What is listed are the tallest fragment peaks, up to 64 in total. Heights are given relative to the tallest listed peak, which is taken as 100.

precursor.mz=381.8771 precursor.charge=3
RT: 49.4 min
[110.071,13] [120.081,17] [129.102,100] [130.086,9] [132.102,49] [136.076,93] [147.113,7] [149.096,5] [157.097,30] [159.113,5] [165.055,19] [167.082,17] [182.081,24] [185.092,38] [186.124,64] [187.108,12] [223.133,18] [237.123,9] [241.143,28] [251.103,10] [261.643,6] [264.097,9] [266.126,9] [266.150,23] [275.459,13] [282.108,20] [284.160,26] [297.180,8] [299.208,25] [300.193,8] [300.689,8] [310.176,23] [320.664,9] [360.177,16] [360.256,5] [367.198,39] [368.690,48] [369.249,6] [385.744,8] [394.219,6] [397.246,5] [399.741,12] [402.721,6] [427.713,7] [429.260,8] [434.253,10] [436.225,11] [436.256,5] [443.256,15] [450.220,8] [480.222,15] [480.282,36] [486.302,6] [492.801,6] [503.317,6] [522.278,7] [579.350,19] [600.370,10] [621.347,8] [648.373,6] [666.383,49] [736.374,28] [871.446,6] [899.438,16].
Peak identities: 110.071 (imm H), 120.081 (b2-H2O 2+), 132.102 (y1), 136.076 (imm Y), 261.643 (b4 2+), 360.177 (b6-NH3 2+), 368.690 (b6 2+), 394.219 (b3), 450.220 (b7 2+), 480.222 (internal-HQVD), 522.278 (b4), 621.347 (b5), 736.374 (b6), 871.446 (a7), 899.438 (b7)
Peptide: KQHQVDYIL, probability 0.99
Elemental formula: C52H82N14O15 | Monoisotopic mass: 1142.6084 Da | Mass error: +0.9 ppm | Explained intensity: 28% | Bonds covered: 6 of 8 | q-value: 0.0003 | Source protein: SEC14-like protein 1 (SEC14L1, Q92503) | Location: 306-314 | Observed mass: 1142.609 Da | Order taken from the database: K1-H3

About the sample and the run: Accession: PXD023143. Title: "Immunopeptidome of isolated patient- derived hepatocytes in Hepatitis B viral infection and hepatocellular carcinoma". The sample material stems from Homo sapiens. Recorded for this sample: extract: HLA-I bound peptides (immunoprecipitation). The peptides were measured without protease digestion. Instrument = Orbitrap Fusion Lumos; fragmentation = HCD.